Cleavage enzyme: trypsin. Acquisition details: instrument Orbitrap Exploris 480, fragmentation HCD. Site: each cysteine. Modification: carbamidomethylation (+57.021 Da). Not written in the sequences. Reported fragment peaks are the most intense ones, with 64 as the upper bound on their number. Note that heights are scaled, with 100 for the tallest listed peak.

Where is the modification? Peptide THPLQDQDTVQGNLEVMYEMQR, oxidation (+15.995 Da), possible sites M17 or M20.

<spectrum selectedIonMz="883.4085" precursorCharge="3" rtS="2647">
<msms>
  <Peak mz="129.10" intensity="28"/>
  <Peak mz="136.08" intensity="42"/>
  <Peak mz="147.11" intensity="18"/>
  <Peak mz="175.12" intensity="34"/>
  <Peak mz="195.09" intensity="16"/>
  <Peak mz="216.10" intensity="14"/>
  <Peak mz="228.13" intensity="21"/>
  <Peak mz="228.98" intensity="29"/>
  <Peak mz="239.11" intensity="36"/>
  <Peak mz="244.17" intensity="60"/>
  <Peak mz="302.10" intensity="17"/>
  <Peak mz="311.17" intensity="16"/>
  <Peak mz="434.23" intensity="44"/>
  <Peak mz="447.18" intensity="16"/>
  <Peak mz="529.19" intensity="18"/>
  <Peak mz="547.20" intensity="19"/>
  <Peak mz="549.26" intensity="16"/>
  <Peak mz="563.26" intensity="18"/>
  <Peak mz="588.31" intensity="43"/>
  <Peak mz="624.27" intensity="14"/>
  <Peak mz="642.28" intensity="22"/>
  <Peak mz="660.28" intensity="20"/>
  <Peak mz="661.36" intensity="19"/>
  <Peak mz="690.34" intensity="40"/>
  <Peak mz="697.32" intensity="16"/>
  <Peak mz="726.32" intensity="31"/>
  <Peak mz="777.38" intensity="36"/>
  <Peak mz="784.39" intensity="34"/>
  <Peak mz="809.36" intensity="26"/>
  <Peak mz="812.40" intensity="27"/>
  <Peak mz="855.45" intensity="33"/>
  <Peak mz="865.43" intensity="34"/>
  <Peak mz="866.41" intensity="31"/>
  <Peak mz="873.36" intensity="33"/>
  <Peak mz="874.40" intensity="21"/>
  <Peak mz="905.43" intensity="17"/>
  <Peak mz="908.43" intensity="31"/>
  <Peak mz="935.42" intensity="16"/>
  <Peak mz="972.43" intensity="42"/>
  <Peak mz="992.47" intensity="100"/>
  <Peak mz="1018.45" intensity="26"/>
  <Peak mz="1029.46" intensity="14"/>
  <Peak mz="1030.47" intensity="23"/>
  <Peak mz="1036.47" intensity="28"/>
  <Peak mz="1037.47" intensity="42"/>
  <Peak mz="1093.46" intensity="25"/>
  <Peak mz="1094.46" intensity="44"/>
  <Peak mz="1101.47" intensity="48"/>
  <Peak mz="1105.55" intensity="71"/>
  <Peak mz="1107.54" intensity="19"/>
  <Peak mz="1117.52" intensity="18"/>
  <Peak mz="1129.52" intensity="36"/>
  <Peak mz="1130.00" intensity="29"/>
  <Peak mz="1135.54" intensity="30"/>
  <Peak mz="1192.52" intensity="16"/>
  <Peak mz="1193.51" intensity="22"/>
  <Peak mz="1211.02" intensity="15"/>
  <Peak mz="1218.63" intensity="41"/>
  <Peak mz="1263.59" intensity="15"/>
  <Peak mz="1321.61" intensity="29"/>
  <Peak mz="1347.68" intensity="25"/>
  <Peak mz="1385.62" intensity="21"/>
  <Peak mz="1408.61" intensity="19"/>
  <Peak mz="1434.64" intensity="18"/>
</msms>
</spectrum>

M17 bears the modification, and the peptide is THPLQDQDTVQGNLEVM(ox)YEMQR. The assignment to M17 agrees with y4 at 563.26 and y5 at 726.32, while the assignment to M20 does not.

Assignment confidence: 99%
Fragment ions:
Y immonium: 136.08
y1: 175.12
b2: 239.11
y4: 563.26
int. PLQDQD: 697.32
y5: 726.32
y6-CH4SO: 809.36
y6: 873.36
y7-CH4SO: 908.43
b8: 935.42
y7: 972.43
b9: 1036.47
y8-CH4SO: 1037.47
y8: 1101.47
a10: 1107.54
b10-H2O: 1117.52
b10: 1135.54
b11: 1263.59
y11-CH4SO: 1321.61
y11: 1385.62